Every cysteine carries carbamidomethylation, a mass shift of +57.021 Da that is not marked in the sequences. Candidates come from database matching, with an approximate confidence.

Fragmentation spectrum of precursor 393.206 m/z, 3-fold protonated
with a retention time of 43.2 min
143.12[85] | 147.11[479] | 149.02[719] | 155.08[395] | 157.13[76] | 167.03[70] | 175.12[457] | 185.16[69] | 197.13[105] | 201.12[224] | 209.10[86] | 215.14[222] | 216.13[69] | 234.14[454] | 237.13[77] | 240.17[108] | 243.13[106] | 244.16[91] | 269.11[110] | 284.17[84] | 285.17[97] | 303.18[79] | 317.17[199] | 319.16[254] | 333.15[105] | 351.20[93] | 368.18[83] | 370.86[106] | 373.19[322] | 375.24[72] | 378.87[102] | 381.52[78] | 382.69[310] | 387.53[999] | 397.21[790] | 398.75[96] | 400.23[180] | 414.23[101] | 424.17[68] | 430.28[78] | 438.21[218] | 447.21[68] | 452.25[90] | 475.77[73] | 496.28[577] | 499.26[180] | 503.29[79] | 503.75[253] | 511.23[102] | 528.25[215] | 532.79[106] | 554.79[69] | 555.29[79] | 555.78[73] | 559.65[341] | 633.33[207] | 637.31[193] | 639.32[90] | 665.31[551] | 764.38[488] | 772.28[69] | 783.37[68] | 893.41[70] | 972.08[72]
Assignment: [Carbamyl]-KLEMHVYSK (confidence 0.99)
Calculated monoisotopic mass: 1176.5961 Da
Share of listed intensity explained: 54%
Source protein: Cleavage and polyadenylation specificity factor subunit 3 (CPSF3, Q9UKF6)
Position in protein: 604-612
Neutral mass: 1176.596 Da
Identified fragments:
147.11 y1+
215.14 LE-CO internal
216.13 y2-H2O+
234.14 y2+
237.13 HV internal
243.13 LE internal
269.11 MH internal
317.17 y5++
333.15 b5-NH3++
368.18 MHV internal
382.69 y6++
387.53 parent-NH3+++
397.21 y3+
414.23 b3+
438.21 y7-H2O++
447.21 y7++
496.28 y4+
503.75 y8++
511.23 LEMH internal
528.25 b4-NH3+
633.33 y5+
665.31 b5-NH3+
764.38 y6+
893.41 y7+

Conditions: Source organism: Homo sapiens. Sample conditions: strain: NB4; material: cells; medium: RPMI-1640; method: label-free nanoLC-MS/MS, Q Exactive, Top10 HCD. Digest: trypsin. Fragmentation: HCD.